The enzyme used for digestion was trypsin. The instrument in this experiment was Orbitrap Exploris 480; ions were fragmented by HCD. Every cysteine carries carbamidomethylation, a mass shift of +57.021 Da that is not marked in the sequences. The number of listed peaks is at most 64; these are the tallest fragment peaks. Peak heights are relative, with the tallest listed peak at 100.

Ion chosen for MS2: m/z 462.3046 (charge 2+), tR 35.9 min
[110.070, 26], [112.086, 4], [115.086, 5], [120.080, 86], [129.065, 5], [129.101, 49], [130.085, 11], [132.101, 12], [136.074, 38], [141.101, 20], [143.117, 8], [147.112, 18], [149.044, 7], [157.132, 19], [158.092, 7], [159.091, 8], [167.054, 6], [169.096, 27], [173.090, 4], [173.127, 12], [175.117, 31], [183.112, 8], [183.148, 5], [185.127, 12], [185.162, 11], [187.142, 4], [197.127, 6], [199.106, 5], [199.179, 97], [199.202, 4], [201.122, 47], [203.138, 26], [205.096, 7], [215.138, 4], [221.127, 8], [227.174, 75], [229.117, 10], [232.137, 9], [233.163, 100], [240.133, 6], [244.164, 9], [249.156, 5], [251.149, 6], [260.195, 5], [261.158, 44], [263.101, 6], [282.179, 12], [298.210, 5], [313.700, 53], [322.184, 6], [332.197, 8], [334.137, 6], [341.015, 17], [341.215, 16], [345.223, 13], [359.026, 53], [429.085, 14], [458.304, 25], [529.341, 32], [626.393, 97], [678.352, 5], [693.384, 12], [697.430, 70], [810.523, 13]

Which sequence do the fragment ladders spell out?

Precursor: m/z 462.3046; charge: 2+; neutral mass: 922.595 Da.

Stepping through the y ions from the C-terminus, beginning from water plus a proton (19.018):
y1 175.117: +156.099 = R
y2 232.137: +57.020 = G
y3 345.223: +113.086 = L/I
y4 458.304: +113.081 = L/I
y5 529.341: +71.037 = A
y6 626.393: +97.052 = P
y7 697.430: +71.037 = A
From: last y ion; to: whole peptide (MH+); difference: 226.17 = perhaps L/I + L/I

With a proton (1.007) as the starting point, the b ladder from the N-terminus reads:
b2 227.174: +226.167 = perhaps L/I + L/I
b3 298.210: +71.036 = A

Result: [gap 226.167]APALLGR, incomplete where a mass is shown. I and L are not distinguished.

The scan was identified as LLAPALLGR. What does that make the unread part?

- LL: calculated 226.168, observed 226.167
The peptide's calculated mass is 922.596 Da.

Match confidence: confident, 99%
Peak assignments: 112.086 is imm R-NH3 | 158.092 is y1-NH3 | 175.117 is y1 | 199.179 is a2 | 227.174 is b2 | 232.137 is y2 | 240.133 is int APA | 282.179 is int LAP | 298.210 is b3 | 313.700 is y6++ | 345.223 is y3 | 458.304 is y4 | 529.341 is y5 | 626.393 is y6 | 697.430 is y7